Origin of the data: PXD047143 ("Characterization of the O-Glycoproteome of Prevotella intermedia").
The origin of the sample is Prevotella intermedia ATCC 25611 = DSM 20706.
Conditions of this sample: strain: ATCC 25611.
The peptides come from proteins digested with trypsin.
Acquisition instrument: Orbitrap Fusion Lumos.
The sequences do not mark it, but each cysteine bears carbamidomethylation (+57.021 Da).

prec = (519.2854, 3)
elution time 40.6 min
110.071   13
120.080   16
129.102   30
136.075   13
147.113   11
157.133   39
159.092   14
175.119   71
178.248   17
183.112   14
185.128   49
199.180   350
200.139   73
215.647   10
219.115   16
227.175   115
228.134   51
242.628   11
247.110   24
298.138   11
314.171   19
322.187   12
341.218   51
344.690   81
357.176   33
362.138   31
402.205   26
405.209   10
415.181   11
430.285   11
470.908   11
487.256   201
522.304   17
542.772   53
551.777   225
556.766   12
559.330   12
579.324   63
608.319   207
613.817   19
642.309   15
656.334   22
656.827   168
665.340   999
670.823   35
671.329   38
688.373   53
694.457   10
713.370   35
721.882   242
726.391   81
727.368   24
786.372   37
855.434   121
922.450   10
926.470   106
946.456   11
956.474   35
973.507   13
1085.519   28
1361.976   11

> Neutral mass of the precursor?
From (m/z − 1.00728) × 3 we get 1554.834 Da.

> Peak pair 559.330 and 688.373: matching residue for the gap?
The peaks are 129.043 apart, matching glutamate (E) with residue mass 129.043.

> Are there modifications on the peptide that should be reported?
No, none to report.

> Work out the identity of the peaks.
175.119 = y1+ | 430.285 = y3+ | 215.647 = y3++ | 559.330 = y4+ | 688.373 = y5+ | 344.690 = y5++ | 402.205 = y6++ | 973.507 = y8+ | 487.256 = y8++ | 551.777 = y9++ | 608.319 = y10++ | 665.340 = y11++ | 721.882 = y12++ | 227.175 = b2+ | 341.218 = b3+ | 786.372 = y6-NH3+ | 956.474 = y8-NH3+ | 1085.519 = y9-NH3+ | 542.772 = y9-H2O++ | 656.334 = y11-H2O++ | 656.827 = y11-NH3++ | 713.370 = y12-NH3++ | 199.180 = a2+ | 200.139 = int(LN-CO) | 228.134 = int(LN) | 357.176 = int(NLE) | 415.181 = int(EGLD)

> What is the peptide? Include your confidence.
* LLNLEGLDEEVRR (firm, 99%)
Likely co-fragmented peptide: IAEFGTVFR [z=2] - 185.128 = b2+ | 314.171 = b3+ | 322.187 = y2+ | 522.304 = y4+ | 579.324 = y5+ | 726.391 = y6+ | 855.434 = y7+ | 926.470 = y8+